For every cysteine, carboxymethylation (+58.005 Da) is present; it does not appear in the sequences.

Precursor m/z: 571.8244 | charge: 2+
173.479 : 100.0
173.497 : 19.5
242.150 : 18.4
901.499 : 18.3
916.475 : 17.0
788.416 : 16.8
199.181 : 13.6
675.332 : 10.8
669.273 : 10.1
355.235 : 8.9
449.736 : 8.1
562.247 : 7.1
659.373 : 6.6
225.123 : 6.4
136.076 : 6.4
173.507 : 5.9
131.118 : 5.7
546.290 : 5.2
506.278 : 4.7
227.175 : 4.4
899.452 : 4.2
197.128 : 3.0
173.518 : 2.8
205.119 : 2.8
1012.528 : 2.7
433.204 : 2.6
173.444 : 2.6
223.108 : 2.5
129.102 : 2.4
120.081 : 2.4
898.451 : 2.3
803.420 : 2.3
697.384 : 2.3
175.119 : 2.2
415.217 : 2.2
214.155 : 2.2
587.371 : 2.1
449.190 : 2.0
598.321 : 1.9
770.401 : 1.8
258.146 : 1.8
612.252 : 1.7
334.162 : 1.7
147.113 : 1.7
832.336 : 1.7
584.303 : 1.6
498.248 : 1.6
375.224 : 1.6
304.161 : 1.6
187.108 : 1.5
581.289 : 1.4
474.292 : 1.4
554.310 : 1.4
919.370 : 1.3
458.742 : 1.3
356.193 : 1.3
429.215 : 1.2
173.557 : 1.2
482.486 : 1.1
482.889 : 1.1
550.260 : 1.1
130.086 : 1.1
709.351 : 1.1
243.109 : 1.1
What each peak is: 175.119 y1, 304.161 y2, 433.204 y3, 562.247 y4, 675.332 y5, 788.416 y6, 916.475 y7, 458.742 y7++, 227.175 b2, 355.235 b3, 770.401 y6-H2O, 899.452 y7-NH3, 449.736 y7-H2O++, 1012.528 y8-NH3, 506.278 y8-H2O++, 199.181 a2
Best candidate: LIQLLEEER, probability 99%
Matched intensity: 29%
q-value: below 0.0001
Neutral mass: 1141.634 Da
Residues whose order the peaks leave open: none

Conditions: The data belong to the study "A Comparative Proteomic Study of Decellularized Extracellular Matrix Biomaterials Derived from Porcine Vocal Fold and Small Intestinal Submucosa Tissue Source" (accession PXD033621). The sample originates from Sus scrofa. The sample: material: vocal fold; treatment: decellularized. The protein sample was treated with trypsin for digestion. The instrument in this experiment was Orbitrap Fusion.